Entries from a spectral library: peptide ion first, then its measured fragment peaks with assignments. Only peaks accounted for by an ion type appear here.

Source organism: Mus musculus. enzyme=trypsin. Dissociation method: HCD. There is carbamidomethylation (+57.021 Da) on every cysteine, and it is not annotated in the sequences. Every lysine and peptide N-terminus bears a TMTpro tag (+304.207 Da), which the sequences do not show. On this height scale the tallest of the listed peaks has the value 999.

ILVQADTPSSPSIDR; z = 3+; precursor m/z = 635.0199
157.097|50 internal PS-CO
167.082|37 internal PS-H2O
175.119|174 y1
185.092|52 internal PS
199.108|43 internal TP
200.103|28 internal QA
217.082|93 internal DT
228.134|67 internal VQ
288.119|50 internal ADT
294.161|38 y5 2+
305.214|30 cleaved tag
315.130|60 internal QAD
328.672|52 y6-H2O 2+
390.304|48 a1
418.299|245 b1
429.720|166 y8 2+
471.239|24 y9-H2O 2+
480.244|25 y9 2+
490.262|29 y4
528.752|43 y10-H2O 2+
531.383|706 b2
587.315|241 y5
602.457|36 a3
629.016|33 prec-H2O 3+
630.452|632 b3
674.347|166 y6
758.511|273 b4
761.379|266 y7
829.548|105 b5
840.422|47 y8-H2O
841.410|24 y8-NH3
858.431|999 y8
944.575|160 b6
959.480|172 y9
1045.623|92 b7
1056.496|98 y10-H2O
1074.507|159 y10
1127.533|94 y11-H2O
1145.543|122 y11
How sure: firm, 99%